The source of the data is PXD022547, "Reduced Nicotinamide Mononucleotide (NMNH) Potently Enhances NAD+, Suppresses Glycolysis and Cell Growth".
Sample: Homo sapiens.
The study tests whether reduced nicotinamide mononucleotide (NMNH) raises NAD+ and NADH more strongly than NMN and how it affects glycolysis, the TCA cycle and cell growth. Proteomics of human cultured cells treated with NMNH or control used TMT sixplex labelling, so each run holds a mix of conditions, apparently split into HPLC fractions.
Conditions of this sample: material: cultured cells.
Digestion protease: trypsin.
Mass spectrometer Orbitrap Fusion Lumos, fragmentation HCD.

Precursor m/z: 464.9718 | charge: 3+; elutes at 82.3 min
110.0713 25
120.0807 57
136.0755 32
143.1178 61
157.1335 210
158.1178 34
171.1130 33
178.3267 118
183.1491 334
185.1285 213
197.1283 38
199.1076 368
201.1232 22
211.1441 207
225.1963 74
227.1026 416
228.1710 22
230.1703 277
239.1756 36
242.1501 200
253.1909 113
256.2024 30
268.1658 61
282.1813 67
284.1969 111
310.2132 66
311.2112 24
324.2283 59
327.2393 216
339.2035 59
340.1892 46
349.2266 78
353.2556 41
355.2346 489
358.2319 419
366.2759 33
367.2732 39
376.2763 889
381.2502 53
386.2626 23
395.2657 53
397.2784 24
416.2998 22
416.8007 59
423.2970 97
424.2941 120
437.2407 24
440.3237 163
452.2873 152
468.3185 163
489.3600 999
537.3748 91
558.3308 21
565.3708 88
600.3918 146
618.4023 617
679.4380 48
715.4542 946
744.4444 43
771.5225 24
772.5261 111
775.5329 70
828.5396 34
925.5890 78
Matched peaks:
| m/z | ion |
|---|---|
| 376.2763 | y1 +K[TMT6plex] |
| 489.3600 | y2 +I |
| 618.4023 | y3 +E |
| 715.4542 | y4 +P |
| 358.2319 | y4^2 |
| 828.5396 | y5 +L |
| 925.5890 | y6 +P |
| 185.1285 | b2 +IA |
| 355.2346 | b4 +LG |
| 468.3185 | b5 +I |
| 565.3708 | b6 +P |
| 600.3918 | y3-H2O |
| 349.2266 | y4-H2O^2 |
| 157.1335 | a2 |
| 327.2393 | a4 |
| 440.3237 | a5 |
| 537.3748 | a6 |
| 143.1178 | int. LG-CO |
| 171.1130 | int. LG |
| 183.1491 | int. IP-CO |
| 199.1076 | int. PE-CO |
| 211.1441 | int. IP |
| 227.1026 | int. PE |
| 242.1501 | int. ALG |
| 268.1658 | int. GIP |
| 284.1969 | int. LGI |
| 324.2283 | int. IPL |
| 340.1892 | int. LPE |
| 381.2502 | int. LGIP |
| 437.2407 | int. PLPE |
| 230.1703 | intact tag |
Potential peptides:
  IALGIPLPEIK[TMT6plex]	near certain
Modified residues: a TMT 6/10/11-plex tag on K11
Formula: C64[13C]4H118N13[15N]O16
Theoretical neutral mass: 1391.8955 Da
Precursor mass error: -1.4 ppm
Bond coverage: 8 of 10
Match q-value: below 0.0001
Precursor neutral mass: 1391.894 Da
Order not shown by the fragments: I1-A2, L3-G4